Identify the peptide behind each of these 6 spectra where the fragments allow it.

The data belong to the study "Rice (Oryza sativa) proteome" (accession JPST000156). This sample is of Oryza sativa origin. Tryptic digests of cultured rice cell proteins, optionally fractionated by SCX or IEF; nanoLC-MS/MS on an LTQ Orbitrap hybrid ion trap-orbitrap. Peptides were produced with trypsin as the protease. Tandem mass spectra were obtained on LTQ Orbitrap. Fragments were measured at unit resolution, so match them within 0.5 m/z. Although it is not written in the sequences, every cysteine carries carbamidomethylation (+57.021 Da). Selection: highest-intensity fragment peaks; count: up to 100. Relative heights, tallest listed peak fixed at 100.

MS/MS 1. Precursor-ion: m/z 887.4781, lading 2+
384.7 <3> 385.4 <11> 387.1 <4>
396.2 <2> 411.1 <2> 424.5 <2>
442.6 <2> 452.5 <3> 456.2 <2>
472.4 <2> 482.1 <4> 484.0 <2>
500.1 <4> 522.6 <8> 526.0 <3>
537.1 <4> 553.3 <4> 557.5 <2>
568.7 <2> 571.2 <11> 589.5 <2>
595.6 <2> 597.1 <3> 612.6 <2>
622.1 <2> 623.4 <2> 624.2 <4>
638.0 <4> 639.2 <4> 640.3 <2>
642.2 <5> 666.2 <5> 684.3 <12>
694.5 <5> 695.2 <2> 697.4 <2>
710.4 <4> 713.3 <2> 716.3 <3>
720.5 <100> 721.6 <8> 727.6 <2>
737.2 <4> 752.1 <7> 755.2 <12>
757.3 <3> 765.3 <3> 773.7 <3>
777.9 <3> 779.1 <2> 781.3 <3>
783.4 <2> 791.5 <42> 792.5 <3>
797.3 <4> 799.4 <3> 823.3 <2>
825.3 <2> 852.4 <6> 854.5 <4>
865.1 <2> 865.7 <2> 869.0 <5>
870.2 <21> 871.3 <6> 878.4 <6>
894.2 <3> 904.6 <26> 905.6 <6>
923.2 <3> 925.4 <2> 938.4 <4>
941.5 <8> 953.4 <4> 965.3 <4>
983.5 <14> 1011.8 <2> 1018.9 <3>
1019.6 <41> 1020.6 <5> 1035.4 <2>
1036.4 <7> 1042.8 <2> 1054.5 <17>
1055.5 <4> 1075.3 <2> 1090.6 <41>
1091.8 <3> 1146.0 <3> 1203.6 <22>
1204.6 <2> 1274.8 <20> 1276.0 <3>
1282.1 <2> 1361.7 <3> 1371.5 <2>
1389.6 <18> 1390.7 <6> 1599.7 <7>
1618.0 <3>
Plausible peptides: unknown

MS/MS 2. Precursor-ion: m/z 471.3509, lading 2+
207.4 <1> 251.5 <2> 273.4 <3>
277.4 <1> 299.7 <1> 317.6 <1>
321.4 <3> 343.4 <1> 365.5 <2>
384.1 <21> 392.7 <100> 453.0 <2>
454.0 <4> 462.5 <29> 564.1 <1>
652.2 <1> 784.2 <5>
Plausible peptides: no reliable match

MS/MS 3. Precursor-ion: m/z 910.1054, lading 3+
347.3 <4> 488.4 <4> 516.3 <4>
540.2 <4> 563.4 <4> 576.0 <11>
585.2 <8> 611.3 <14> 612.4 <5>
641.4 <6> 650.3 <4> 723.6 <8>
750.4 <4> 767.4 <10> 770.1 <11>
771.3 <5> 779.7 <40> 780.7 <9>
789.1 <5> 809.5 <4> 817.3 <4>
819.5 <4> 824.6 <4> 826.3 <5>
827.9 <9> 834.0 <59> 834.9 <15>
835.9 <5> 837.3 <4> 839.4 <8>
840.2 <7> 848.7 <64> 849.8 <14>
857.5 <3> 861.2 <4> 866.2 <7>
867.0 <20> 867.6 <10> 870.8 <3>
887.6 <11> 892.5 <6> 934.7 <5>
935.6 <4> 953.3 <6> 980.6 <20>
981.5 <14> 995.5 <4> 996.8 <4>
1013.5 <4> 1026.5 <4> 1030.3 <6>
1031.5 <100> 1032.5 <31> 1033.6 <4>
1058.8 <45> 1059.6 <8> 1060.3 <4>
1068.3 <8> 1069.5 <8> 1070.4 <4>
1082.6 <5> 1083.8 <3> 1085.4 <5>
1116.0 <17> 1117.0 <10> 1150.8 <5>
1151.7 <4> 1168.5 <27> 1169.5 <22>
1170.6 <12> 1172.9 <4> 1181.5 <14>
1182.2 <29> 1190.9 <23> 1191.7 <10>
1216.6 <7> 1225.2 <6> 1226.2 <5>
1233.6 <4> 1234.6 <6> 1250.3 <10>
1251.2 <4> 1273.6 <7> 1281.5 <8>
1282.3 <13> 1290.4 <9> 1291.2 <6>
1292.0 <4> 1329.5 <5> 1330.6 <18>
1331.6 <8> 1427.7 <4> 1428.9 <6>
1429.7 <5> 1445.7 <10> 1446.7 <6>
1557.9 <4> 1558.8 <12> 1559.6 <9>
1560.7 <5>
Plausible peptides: not identified

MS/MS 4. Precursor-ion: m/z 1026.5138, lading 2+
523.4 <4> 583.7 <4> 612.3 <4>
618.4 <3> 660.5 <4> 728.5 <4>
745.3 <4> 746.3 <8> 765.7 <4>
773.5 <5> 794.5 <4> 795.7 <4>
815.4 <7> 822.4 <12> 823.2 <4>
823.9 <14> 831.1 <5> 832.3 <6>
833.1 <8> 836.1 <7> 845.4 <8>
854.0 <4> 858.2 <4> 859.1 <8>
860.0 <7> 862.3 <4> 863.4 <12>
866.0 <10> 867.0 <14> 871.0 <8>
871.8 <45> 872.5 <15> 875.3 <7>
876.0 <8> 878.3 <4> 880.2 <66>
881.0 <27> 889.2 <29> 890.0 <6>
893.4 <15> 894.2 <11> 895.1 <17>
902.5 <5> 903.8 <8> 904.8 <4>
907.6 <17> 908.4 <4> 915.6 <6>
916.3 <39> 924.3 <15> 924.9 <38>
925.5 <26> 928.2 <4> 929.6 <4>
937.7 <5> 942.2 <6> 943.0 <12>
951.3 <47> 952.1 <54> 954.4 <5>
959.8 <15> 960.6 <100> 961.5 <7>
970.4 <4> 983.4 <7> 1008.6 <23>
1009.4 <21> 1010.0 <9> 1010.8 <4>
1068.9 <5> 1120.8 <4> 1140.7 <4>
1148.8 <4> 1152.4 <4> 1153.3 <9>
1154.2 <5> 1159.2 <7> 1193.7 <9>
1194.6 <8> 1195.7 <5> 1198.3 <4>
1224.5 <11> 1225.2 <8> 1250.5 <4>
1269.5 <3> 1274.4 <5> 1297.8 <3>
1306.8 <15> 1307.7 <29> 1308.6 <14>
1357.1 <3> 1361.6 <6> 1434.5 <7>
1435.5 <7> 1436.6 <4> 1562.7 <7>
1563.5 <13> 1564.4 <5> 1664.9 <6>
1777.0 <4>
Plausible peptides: no peptide assigned

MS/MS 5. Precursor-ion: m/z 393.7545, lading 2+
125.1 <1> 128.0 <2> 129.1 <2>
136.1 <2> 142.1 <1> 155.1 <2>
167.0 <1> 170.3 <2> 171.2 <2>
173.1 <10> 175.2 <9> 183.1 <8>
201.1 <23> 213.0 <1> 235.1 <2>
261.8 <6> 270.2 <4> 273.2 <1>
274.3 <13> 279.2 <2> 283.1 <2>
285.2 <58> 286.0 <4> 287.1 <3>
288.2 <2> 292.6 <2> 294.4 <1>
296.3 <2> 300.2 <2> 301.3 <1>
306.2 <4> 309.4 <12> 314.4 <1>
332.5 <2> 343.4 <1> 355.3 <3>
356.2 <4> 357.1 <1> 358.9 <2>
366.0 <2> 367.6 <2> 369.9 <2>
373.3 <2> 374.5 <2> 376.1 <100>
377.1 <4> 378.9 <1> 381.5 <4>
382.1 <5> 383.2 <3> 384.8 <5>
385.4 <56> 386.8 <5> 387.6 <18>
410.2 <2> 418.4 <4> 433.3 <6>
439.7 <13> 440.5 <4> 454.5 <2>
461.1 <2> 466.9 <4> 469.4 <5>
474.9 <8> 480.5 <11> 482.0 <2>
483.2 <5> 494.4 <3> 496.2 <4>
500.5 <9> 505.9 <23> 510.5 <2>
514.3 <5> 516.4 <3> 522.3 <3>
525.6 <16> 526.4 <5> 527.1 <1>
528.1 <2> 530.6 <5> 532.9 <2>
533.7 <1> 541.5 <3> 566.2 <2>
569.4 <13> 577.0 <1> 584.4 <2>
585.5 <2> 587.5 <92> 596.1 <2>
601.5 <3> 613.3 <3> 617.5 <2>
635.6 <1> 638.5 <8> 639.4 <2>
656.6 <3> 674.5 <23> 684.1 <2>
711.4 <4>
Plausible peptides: unidentified

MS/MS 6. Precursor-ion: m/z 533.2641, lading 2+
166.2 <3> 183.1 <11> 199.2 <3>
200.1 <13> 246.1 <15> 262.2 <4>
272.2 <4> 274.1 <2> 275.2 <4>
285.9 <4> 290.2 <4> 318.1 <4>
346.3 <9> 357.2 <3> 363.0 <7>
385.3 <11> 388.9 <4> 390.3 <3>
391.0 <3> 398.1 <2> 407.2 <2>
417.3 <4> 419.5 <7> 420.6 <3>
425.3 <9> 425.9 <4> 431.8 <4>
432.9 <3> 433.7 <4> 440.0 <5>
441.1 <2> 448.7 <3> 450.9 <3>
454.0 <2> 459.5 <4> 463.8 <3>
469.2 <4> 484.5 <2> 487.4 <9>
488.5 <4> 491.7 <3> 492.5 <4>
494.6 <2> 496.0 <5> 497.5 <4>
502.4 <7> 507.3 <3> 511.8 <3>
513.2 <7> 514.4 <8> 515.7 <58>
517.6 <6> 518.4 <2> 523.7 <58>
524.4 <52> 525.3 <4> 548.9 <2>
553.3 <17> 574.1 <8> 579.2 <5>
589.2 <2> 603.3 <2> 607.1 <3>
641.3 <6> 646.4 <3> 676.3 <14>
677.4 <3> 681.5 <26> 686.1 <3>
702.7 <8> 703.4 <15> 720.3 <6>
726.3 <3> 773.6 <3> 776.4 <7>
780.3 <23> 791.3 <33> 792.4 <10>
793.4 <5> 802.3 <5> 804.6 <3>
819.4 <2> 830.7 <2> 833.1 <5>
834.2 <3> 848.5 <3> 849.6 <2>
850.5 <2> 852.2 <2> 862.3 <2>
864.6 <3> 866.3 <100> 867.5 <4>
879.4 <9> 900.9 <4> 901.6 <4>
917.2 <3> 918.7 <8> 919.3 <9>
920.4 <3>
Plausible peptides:
#1 ADVVQGAYDK (confidence 0.98)
Calculated monoisotopic mass: 1064.5138 Da
Precursor error: -0.2 ppm
Cleavages seen: 7 of 9
Order taken from the database: A1-D2, G6-A7
Peak identities: 524.4 -> parent-H2O(2+) | 681.5 -> y6 | 780.3 -> y7 | 553.3 -> y5 | 385.3 -> b4 | 919.3 -> b9 | 879.4 -> y8 | 425.3 -> y3 | 513.2 -> b5 | 641.3 -> b7 | 262.2 -> y2 | 920.4 -> b9 M+1 | 804.6 -> b8